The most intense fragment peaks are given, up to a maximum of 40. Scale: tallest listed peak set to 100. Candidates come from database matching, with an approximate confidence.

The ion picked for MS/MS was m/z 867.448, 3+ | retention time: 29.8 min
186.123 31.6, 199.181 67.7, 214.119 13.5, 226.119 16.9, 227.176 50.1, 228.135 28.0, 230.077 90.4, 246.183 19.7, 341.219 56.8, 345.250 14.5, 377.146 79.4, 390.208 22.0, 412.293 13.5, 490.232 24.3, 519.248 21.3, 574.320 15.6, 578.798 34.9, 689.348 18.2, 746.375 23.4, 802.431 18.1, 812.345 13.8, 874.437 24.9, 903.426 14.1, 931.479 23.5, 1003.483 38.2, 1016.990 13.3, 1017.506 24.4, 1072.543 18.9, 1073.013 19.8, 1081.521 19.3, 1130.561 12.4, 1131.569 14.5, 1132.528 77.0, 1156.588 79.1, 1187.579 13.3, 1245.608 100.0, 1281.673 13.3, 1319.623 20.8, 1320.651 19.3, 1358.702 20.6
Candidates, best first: {"LLNVQNINDKEYPQELDNDVVK": "99%"}
Modifications: none; Molecular formula: C113H182N30O40; Calculated mass: 2599.3130 Da; Cleavages seen: 12 of 21; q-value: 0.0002; Observed mass: 2599.322 Da; Residues whose order the peaks leave open: V4-Q5, N6-I7, N8-E11, P13-Q14, N18-D19, V21-K22
Peaks accounted for:
y(10): 1156.588
a(2): 199.181
b(3): 341.219
b(2): 227.176
y(10)^2: 578.798
y(8): 931.479
y(2): 246.183
y(6): 689.348
y(7): 802.431
y(5): 574.320
y(3): 345.250
y(15)^2: 903.426
y(17)^2: 1016.990
y(20)^2: 1187.579
b(11): 1281.673
y(19)^2: 1130.561

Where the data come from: The study characterises S-adenosylmethionine synthetase (PfSAMS) of Plasmodium falciparum with a conditional knockdown and proximity-dependent biotin identification (BioID). Parasite lines expressing PfSAMS fused to GFP-BirA were biotin-labelled, and biotinylated proteins from schizonts or gametocytes were enriched on streptavidin and compared with controls to define the PfSAMS interaction network. Sample conditions: organism: Plasmodium falciparum; strain: NF54; extract: streptavidin pull-down of biotinylated proteins; method: nanoLC-MS/MS Orbitrap Exploris 480 DDA positive mode. Peptides were produced with trypsin as the protease. Fragmented by HCD.